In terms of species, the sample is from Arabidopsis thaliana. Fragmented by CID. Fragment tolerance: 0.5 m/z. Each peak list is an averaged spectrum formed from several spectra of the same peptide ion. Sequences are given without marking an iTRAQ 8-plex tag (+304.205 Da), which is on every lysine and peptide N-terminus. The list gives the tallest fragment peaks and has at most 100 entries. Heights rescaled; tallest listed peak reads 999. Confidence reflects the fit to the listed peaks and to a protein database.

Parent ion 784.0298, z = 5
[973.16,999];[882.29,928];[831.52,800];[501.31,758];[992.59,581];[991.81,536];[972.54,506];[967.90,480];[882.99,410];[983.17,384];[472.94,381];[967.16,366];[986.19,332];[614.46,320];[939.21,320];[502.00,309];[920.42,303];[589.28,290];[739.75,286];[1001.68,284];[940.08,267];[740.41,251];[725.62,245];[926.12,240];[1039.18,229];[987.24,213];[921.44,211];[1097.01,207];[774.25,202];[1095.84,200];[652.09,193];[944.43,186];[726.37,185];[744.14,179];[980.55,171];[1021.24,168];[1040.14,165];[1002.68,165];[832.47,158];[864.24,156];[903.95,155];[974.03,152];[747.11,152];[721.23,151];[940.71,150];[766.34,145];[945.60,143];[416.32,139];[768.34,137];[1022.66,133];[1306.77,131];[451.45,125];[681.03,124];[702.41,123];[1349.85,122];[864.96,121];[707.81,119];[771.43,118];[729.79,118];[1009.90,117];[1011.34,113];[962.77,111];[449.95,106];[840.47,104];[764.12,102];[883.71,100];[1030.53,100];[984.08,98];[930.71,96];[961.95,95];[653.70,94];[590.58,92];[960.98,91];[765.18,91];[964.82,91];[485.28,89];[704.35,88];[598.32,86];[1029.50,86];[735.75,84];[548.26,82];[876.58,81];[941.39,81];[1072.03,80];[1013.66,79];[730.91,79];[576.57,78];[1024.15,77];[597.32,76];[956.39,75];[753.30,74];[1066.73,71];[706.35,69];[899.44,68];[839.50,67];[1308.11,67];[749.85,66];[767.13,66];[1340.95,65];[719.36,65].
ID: GNILELGPENASQVILSNPVLNEGALEELM(ox)K (fairly confident)
PTMs: oxidation on M30; Elemental formula: C157[13C]14H287N43[15N]2O56S; Theoretical neutral mass: 3915.1124 Da; Matched intensity: 21%; Backbone bonds with an ion: 11 of 30; Protein: Ferredoxin-dependent glutamate synthase 1, chloroplastic/mitochondrial (GLU1, Q9ZNZ7); Residues: 635-665; Organism: Arabidopsis thaliana
Peak identities:
451.45 y1
598.32 y2
840.47 y4
882.29 y13++
939.21 y14++
1039.18 y16++
1095.84 y17++
589.28 b3
702.41 b4
831.52 b5
1001.68 b7
920.42 b15++
832.47 b5 isotope
1002.68 b7 isotope